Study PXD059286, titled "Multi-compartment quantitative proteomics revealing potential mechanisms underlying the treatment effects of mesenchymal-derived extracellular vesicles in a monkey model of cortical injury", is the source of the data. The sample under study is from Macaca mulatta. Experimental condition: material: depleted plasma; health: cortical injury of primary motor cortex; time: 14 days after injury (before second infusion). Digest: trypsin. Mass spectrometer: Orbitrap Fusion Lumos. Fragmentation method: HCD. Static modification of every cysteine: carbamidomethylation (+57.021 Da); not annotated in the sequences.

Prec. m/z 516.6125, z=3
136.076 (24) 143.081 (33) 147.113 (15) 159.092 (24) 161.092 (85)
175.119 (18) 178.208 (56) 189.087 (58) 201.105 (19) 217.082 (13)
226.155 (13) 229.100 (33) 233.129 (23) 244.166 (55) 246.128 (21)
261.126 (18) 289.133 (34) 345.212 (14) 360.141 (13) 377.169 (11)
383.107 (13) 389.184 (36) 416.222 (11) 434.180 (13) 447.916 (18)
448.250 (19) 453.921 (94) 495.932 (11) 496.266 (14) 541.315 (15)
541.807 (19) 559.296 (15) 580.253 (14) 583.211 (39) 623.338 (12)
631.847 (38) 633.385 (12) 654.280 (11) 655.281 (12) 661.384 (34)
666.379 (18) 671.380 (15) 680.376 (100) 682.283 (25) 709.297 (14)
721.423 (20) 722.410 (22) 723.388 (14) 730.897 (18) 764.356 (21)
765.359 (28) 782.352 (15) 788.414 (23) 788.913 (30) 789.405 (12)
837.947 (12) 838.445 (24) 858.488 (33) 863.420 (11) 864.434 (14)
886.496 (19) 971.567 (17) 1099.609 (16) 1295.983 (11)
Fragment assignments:
m/z 147.113: y1
m/z 244.166: y2
m/z 345.212: y3
m/z 721.423: y6
m/z 858.488: y7
m/z 971.567: y8
m/z 1099.609: y9
m/z 631.847: y10^2+
m/z 680.376: y11^2+
m/z 453.921: y11^3+
m/z 189.087: b2
m/z 226.155: y2-H2O
m/z 541.315: y9-H2O^2+
m/z 541.807: y9-NH3^2+
m/z 623.338: y10-NH3^2+
m/z 671.380: y11-H2O^2+
m/z 161.092: a2
m/z 389.184: PYQ internal
m/z 136.076: imm(Y)
Peptide: TSPYQIHFTKTPK
P(correct): 0.99
PTMs: none | Molecular formula: C72H110N18O20 | Explained intensity: 43% | Backbone bonds with an ion: 9 of 12 | Observed mass: 1546.816 Da | Residues the ladder does not order: T1-S2, F8-K10